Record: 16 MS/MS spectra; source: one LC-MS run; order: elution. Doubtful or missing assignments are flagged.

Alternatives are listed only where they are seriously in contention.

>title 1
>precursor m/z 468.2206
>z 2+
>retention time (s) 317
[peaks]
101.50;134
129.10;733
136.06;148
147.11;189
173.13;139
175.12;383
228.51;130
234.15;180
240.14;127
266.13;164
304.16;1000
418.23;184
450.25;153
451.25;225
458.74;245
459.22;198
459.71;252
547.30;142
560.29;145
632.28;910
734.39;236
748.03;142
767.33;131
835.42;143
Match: unknown

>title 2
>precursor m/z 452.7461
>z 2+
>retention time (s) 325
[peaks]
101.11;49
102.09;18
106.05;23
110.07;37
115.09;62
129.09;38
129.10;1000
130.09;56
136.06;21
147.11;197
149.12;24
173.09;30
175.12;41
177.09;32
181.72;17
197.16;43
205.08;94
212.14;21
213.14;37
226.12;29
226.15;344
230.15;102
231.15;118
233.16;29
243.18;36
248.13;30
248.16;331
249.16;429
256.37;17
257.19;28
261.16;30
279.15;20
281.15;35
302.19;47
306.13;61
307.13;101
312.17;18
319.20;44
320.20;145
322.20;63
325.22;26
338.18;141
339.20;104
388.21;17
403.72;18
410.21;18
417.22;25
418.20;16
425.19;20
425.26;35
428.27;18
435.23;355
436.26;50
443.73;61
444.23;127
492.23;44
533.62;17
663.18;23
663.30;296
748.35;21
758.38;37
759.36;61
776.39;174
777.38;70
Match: KIGNSGSNK
Probability correct: 0.90
Modifications: none; Backbone bonds with an ion: 5 of 8
Assignments: a1 101.11, y1-H2O 129.10, y1-NH3 130.09, y1 147.11, y2 261.16, precursor-NH3++ 444.23, y5 492.23, y7 663.30, b8 758.38, y8-NH3 759.36, y8 776.39

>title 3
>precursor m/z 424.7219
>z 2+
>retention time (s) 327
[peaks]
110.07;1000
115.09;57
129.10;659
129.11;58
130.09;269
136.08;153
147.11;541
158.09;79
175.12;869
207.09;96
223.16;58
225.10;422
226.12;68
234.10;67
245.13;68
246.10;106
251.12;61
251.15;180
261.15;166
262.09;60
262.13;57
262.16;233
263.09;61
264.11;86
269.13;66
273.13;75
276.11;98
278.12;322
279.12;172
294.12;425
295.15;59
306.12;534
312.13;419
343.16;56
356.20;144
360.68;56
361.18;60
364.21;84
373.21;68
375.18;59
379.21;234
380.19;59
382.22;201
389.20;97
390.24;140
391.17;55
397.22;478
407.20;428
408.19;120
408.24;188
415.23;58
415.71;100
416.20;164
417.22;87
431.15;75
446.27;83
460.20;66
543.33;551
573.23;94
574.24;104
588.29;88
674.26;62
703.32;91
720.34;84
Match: [-17.0265]-QGHPGNKK
Probability correct: 0.75
Assignments: imm. H 110.07, y1-H2O 129.10, y1-NH3 130.09, y1 147.11, int. PGN 269.13, a3 278.12, b3 306.12, b7-NH3++ 343.16, int. PGNK 397.22, precursor-H2O++ 415.71, y4 446.27, b5 460.20, y5 543.33, b6 574.24

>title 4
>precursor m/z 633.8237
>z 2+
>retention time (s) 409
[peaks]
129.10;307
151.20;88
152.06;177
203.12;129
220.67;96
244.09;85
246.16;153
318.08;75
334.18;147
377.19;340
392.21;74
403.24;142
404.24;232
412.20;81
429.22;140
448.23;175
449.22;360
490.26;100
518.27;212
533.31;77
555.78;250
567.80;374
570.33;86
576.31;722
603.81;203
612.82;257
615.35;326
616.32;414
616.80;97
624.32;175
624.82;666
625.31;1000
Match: no reliable match

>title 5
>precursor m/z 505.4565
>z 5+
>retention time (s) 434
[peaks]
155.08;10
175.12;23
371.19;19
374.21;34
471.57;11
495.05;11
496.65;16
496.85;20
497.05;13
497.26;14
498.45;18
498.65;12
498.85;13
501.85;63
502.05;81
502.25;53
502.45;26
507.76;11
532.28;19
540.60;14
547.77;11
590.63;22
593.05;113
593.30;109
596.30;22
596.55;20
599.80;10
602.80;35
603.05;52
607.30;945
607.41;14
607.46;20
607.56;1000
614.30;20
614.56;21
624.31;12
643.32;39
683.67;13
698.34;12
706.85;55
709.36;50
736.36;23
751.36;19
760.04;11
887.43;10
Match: unassigned

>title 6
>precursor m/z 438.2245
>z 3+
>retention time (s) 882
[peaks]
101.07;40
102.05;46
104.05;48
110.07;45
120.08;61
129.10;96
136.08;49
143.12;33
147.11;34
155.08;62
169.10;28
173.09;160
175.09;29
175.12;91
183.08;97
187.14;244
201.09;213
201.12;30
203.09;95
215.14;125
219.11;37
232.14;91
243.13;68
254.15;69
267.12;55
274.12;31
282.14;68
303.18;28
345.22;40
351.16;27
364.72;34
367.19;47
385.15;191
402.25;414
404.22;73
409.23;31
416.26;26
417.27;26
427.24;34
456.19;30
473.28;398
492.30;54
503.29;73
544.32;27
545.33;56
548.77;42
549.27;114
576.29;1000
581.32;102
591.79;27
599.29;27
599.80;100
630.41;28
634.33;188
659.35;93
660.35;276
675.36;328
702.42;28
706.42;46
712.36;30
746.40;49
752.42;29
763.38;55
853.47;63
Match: no confident match

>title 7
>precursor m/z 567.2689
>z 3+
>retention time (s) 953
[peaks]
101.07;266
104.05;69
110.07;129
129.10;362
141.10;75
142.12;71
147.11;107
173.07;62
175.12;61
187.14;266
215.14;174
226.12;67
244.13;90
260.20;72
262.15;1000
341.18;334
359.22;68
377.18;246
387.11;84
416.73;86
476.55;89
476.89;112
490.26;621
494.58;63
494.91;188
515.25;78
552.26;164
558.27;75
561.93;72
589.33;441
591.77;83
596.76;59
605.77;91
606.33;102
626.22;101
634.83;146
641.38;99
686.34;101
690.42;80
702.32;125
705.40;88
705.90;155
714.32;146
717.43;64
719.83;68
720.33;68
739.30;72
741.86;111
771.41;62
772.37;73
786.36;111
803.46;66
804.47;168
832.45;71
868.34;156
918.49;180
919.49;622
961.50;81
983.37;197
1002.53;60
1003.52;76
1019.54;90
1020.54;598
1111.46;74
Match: no confident match

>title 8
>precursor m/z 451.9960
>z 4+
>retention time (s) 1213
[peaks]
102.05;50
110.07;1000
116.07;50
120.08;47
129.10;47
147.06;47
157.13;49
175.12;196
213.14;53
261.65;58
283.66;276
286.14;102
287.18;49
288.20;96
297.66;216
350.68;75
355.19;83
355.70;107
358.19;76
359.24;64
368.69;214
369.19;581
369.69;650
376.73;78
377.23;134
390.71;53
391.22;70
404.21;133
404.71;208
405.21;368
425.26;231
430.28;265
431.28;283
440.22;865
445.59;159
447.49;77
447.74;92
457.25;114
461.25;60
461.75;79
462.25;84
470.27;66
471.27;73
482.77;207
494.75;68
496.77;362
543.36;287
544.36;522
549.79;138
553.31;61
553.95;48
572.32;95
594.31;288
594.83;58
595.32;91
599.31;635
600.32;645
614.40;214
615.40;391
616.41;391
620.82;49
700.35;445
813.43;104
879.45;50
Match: unidentified
A peptide near this m/z would explain some peaks: RAELEHALALAR, charge 3, m/z 450.59; its peaks: y1 175.12, y3 359.24, y4 430.28, b4 470.27, y5 543.36, b5 599.31, y6 614.40

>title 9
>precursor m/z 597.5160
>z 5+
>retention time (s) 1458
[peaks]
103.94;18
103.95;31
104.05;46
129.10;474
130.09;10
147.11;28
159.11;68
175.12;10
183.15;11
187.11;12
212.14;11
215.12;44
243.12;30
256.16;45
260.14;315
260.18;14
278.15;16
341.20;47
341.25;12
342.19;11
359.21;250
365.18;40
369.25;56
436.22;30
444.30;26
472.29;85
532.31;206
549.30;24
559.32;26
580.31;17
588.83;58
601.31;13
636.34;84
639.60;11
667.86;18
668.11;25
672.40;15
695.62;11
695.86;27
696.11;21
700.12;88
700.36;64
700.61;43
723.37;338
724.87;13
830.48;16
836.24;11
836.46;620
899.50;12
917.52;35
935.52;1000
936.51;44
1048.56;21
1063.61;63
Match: KMLVPLEEGVNGPRGETPVSGAACRLFR
Probability correct: 0.55
Other possibilities: KMVLPLEEGVNGPRGETPVSGAACRLFR, 0.05
The peaks leave doubt about the order of one residue pair.
Assignments (top candidate): imm. M 104.05, y1 175.12, b2-NH3 243.12, b2 260.14, a4 444.30, b4 472.29, y14-H2O++ 723.37, y7 836.46
Likely co-fragmented peptide: MKVLSSLASMK, charge 2, m/z 597.83; its peaks: y1 147.11, y2 278.15, b3 359.21, y3 365.18, y4 436.22, y5 549.30, b5 559.32, y6 636.34, b8 830.48, y9 935.52, y10 1063.61

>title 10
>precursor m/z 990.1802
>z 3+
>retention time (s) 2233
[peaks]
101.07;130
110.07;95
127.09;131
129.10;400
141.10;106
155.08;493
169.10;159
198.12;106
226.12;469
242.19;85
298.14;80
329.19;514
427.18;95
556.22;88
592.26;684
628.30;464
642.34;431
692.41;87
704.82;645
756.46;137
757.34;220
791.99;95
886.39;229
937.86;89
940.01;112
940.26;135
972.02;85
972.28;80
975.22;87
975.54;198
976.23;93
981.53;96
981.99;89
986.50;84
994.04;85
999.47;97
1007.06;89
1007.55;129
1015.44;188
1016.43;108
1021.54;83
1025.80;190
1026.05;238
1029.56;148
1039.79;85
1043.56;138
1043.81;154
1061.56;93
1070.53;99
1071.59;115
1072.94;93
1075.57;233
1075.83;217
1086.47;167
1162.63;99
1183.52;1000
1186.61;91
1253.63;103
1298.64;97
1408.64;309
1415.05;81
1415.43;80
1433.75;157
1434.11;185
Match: unknown

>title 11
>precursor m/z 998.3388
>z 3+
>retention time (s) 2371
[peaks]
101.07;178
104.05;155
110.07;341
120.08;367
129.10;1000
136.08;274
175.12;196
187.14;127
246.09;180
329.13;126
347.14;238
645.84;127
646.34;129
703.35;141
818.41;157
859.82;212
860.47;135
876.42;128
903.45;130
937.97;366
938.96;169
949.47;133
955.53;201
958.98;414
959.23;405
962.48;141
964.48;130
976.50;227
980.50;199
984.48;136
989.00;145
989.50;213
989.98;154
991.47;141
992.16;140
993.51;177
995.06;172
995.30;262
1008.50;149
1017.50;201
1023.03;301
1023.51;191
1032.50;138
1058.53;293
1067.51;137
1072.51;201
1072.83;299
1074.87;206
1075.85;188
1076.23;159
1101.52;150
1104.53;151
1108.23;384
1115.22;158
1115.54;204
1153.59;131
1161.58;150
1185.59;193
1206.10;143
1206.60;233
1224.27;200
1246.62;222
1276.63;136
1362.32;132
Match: no reliable match

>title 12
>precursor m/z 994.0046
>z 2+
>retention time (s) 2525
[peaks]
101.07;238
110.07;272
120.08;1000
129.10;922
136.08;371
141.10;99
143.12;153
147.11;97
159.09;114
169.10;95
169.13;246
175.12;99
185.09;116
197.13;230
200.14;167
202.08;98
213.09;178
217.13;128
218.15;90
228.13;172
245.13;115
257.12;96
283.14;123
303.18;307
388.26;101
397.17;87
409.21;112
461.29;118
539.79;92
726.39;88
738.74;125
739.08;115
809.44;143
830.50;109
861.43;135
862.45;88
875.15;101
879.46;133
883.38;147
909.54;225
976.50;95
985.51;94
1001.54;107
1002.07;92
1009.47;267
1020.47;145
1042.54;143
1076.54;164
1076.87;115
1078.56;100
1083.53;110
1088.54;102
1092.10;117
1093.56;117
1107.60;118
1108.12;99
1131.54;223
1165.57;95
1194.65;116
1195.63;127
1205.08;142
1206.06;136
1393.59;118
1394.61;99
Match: no confident match

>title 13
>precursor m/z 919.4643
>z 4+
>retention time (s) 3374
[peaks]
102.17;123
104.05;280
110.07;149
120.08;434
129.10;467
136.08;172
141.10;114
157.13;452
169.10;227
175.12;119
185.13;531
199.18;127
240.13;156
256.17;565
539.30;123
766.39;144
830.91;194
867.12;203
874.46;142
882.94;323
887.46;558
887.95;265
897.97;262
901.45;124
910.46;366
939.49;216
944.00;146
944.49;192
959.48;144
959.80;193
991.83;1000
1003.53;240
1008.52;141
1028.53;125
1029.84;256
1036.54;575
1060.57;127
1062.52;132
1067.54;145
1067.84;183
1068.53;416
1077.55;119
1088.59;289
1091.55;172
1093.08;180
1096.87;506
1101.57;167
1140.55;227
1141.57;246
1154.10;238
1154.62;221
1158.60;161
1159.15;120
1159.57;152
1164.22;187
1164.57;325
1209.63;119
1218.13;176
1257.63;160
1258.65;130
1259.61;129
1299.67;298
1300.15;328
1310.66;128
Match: ALAMSNNPFMYQMGLKLGAEALMDTARAFGLGER
Probability correct: 0.90
Modifications: none; Backbone bonds with an ion: 17 of 33
Assignments: imm. M 104.05, imm. F 120.08, imm. Y 136.08, a2 157.13, y1 175.12, b2 185.13, b3 256.17, y10++ 539.30, y17++ 882.94, y25+++ 910.46, y18++ 939.49, y26+++ 959.48, y27+++ 991.83, y19++ 1003.53, y28+++ 1029.84, y10-NH3 1060.57, b30+++ 1067.84, y21++ 1088.59, y30+++ 1096.87, y31+++ 1140.55, y22++ 1154.10, y32+++ 1164.22, y23-NH3++ 1209.63, y23++ 1218.13, y24++ 1299.67

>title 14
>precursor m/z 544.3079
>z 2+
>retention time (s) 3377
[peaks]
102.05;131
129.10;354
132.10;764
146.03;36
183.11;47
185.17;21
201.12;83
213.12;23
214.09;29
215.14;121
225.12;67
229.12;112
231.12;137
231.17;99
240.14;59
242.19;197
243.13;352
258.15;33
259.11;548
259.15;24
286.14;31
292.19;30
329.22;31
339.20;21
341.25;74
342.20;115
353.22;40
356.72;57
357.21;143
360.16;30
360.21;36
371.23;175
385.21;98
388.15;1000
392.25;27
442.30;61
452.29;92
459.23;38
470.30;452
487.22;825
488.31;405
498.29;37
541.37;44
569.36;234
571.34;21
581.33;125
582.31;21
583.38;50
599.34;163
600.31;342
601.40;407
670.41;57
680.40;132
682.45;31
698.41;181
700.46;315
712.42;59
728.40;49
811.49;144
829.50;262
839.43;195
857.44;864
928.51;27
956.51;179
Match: [+42.0106]-CIEVLKEVL
Probability correct: 0.45
Assignments: imm. E 102.05, y1 132.10, b1 146.03, int. EV-CO 201.12, int. IE-CO 215.14, int. IE-H2O 225.12, int. EV 229.12, a2 231.12, y2 231.17, int. KE-H2O 240.14, int. LK 242.19, int. IE 243.13, int. KE 258.15, b2 259.11, y5-H2O++ 292.19, int. KEV-H2O 339.20, int. VLK 341.25, y3-H2O 342.20, int. LKE-H2O 353.22, int. KEV 357.21, a3 360.16, y3 360.21, int. LKE 371.23, b3 388.15, a4 459.23, y4-H2O 470.30, b4 487.22, y4 488.31, y5-H2O 583.38, b5 600.31, y5 601.40, y6-H2O 682.45, y6 700.46, b6 728.40, y7-H2O 811.49, y7 829.50, b7-H2O 839.43, b7 857.44, a8 928.51, b8 956.51

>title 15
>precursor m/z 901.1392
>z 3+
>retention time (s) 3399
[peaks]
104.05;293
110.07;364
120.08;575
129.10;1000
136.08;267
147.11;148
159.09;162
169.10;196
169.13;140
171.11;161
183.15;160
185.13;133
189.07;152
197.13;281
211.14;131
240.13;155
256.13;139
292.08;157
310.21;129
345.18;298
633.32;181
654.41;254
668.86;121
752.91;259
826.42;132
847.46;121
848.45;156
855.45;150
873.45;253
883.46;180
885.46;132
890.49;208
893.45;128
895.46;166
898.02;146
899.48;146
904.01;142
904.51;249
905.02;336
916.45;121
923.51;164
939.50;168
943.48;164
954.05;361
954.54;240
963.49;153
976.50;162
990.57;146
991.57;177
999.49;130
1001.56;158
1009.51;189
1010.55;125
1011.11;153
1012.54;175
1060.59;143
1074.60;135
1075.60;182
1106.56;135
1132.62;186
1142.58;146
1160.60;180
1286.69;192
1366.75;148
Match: MGCFDELVDLLQRALVDEPPVTIK
Probability correct: 0.55
Assignments: imm. M 104.05, imm. F 120.08, y1-H2O 129.10, y1 147.11, b2 189.07, b3 292.08, y6 654.41, b16-H2O++ 893.45, precursor-NH3+++ 895.46, y16++ 904.01, y16++ iso1 904.51, y19++ 1074.60

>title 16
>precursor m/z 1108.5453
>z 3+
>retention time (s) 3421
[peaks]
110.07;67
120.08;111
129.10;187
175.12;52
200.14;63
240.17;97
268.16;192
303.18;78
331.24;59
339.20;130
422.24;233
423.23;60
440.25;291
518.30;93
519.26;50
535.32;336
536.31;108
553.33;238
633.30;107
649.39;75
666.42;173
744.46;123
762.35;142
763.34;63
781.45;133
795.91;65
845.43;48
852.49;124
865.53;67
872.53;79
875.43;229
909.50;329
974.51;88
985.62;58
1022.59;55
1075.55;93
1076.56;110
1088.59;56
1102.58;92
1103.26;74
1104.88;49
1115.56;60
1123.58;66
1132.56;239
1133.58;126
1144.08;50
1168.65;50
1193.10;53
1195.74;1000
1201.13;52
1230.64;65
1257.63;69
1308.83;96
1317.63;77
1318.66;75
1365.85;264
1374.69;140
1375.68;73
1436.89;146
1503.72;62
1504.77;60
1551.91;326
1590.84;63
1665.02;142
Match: not identified

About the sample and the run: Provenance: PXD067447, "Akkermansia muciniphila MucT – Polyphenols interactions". The sample is from Akkermansia muciniphila ATCC BAA-835. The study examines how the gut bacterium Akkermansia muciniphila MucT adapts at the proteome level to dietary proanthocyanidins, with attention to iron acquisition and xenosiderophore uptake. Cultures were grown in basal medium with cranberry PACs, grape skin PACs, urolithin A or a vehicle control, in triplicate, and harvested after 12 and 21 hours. Recorded for this sample: strain: MucT (ATCC BAA-835); material: cells; medium: basal medium; treatment: vehicle control; time: 21 h. The protease used was trypsin. Spectra from Orbitrap Exploris 480, fragmentation method HCD.